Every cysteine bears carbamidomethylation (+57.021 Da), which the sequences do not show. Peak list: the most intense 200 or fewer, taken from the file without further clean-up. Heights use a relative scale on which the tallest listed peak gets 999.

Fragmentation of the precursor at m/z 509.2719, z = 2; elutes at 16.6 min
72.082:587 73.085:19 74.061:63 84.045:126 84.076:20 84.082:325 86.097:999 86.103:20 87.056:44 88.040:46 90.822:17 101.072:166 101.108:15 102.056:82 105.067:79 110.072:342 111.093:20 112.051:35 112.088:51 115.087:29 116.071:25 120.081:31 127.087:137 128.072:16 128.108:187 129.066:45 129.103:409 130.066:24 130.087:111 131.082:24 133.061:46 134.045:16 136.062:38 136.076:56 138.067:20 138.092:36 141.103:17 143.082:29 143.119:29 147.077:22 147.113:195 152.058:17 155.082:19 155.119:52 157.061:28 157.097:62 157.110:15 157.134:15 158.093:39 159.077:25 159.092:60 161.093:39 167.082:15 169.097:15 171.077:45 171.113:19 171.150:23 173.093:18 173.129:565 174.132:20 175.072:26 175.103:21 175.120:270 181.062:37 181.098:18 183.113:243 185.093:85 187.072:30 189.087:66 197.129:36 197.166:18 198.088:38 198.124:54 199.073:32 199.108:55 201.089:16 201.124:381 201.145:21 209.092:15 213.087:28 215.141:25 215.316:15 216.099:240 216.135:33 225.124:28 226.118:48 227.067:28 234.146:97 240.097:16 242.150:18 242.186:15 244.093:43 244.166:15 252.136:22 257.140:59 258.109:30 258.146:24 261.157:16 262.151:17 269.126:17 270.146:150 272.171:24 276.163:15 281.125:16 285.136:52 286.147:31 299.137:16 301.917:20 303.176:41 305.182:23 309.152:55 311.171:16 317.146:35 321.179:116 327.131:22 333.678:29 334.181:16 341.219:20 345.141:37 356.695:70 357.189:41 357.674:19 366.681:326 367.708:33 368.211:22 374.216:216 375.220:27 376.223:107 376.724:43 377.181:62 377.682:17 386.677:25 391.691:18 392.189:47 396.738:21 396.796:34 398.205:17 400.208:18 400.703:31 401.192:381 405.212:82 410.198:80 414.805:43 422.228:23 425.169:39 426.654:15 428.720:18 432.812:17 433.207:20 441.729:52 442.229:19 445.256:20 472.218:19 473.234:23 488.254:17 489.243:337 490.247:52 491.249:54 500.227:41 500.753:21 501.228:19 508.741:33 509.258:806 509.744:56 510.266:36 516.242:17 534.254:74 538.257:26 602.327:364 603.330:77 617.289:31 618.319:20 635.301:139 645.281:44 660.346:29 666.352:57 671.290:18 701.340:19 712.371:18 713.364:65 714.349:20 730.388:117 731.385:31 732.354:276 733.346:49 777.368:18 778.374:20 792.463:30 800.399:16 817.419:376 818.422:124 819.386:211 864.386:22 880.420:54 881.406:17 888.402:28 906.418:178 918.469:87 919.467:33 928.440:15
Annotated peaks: y1 175.12, y2 303.18, y3 374.22, y4 489.24, y5 602.33, y6 730.39, y7 817.42, y8 918.47, b2 201.12, y1-H2O 157.11, y1-NH3 158.09, y3-NH3 357.19, y4-NH3 472.22, y6-H2O 712.37, y6-NH3 713.36, y6-H2O(2+) 356.70, y7-NH3 800.40, y7-H2O(2+) 400.21, y7-NH3(2+) 400.70, b2-H2O 183.11, b3-H2O 270.15, b4-H2O 398.21, a2 173.13, internal DA-CO 159.08, internal TS-CO 161.09, internal TS-H2O 171.08, internal DA 187.07, internal TS 189.09, internal SQ-H2O 198.09, internal SQ 216.10, internal QI 242.15, internal TSQ-H2O 299.14, internal TSQ 317.15, V immonium 72.08, T immonium 74.06, Q-NH3 immonium 84.05, L/I immonium 86.10, D immonium 88.04, Q immonium 101.07, R-NH3 immonium 112.09, V immonium isotope 73.09, a2 isotope 174.13, y3 isotope 375.22, y4 isotope 490.25, y5 isotope 603.33, y6 isotope 731.39, y7 isotope 818.42, y8 isotope 919.47
Interpretation: VTSQIDAQR, probability 99%
Mods: none | Chemical formula: C41H72N14O16 | Theoretical neutral mass: 1016.5251 Da | Mass error: +4.1 ppm | Intensity explained: 43% | Bond coverage: 8 of 8 | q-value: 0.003 | Order not shown by the fragments: none

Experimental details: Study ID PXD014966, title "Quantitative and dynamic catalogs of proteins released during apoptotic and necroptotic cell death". Species of origin: Homo sapiens. Sample conditions: time: 1 h; method: label-free. Digestion enzyme: trypsin. Precursors were fragmented using HCD.